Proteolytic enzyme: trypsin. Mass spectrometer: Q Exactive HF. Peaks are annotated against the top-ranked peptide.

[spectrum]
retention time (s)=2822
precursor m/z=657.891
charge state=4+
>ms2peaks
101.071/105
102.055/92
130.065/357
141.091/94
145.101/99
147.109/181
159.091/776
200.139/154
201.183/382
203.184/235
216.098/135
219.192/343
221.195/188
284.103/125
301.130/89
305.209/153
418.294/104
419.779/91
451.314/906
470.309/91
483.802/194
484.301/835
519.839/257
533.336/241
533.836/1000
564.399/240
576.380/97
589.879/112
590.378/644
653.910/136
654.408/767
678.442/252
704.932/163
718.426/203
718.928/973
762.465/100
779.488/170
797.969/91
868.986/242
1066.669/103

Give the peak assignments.
101.07	imm Q
102.06	imm E
159.09	imm W
216.10	int(TN)
301.13	int(WN)
305.21	intact tag
419.78	b2^2+
451.31	y1
484.30	b3^2+
533.84	b4^2+
564.40	y2
590.38	b5^2+
654.41	b6^2+
678.44	y3
718.93	b7^2+
762.47	y4-17
779.49	y4
868.99	b9^2+
1066.67	b4

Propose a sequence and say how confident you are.
[iTRAQ8plex]-TK[iTRAQ8plex]EVIQEWNLTNIK[iTRAQ8plex]
Certainty: confident